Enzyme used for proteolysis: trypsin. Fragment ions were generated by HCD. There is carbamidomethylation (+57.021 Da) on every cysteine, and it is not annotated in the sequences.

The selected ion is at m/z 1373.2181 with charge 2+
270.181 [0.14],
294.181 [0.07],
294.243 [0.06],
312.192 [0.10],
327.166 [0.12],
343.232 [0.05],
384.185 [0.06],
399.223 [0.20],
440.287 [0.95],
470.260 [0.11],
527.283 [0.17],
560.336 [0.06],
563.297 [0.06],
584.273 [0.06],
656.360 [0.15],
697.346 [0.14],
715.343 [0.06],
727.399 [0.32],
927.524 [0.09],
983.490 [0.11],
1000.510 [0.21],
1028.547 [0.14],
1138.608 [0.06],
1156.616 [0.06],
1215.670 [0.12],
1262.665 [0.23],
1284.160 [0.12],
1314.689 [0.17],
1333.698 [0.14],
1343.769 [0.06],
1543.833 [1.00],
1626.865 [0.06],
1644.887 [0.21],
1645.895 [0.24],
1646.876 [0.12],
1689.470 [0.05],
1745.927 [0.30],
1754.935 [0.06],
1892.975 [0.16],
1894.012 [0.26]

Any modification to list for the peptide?
Yes. To report: carbamylation on the N-terminus.

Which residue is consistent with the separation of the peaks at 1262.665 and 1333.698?
The gap comes to 71.033. The residue that fits is alanine (A), residue mass 71.037.

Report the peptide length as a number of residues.
It contains 26 residues.

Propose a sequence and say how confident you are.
{"(+43.01)-LLEAGPTQFTTPLASFTTVASEPPVK": 0.99}

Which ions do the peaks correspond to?
b2 270.181, PPV internal 294.181, TPL internal 312.192, PTQ internal 327.166, y3 343.232, GPTQ internal 384.185, b3 399.223, y4 440.287, b4 470.260, b5 527.283, y6 656.360, y7 727.399, y9 927.524, b9-NH3 983.490, b9 1000.510, y12 1262.665, y13 1333.698, y15 1543.833, y16-H2O 1626.865, y16 1644.887, y16 isotope 1645.895, y17 1745.927

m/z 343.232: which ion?
m/z 343.232 is due to y3, that is, the last 3 residues (PVK), charge 1+.

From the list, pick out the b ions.
b2, b3, b4, b5 and b9.

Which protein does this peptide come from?
Bromodomain-containing protein 8 (BRD8, Q9H0E9), residues 270 to 295.